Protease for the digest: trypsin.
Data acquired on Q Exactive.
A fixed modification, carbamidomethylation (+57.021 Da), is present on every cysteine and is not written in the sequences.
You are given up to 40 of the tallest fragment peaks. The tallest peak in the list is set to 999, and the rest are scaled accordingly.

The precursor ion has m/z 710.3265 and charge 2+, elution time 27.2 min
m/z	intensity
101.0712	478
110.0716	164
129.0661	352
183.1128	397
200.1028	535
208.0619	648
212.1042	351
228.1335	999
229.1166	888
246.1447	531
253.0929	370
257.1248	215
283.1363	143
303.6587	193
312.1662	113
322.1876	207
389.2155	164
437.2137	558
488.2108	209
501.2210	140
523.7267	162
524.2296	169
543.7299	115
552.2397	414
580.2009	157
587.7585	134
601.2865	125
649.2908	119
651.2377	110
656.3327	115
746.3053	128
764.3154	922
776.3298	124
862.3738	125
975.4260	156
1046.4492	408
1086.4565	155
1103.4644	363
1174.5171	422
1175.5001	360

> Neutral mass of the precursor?
Mass (neutral) 1418.638 Da, computed as (m/z − 1.00728) × 2.

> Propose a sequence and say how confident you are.
1. LAHDPDDPNAGAQV, probability 0.99

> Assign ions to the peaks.
y2 246.1447 | y7 656.3327 | b3 322.1876 | b4 437.2137 | b6 649.2908 | b7 764.3154 | b9 975.4260 | b9²⁺ 488.2108 | b10 1046.4492 | b10²⁺ 523.7267 | b11 1103.4644 | b11²⁺ 552.2397 | b12 1174.5171 | b12²⁺ 587.7585 | y2-H2O 228.1335 | y2-NH3 229.1166 | b7-H2O 746.3053 | b11-NH3 1086.4565 | b11-NH3²⁺ 543.7299 | int. AG 129.0661 | int. AQ 200.1028 | int. PN 212.1042 | int. HD 253.0929 | int. GAQ 257.1248 | imm. Q 101.0712 | imm. H 110.0716 | b10²⁺ isotope 524.2296

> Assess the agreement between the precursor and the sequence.
The deviation from the calculated m/z of 710.3286 is -2.9 ppm.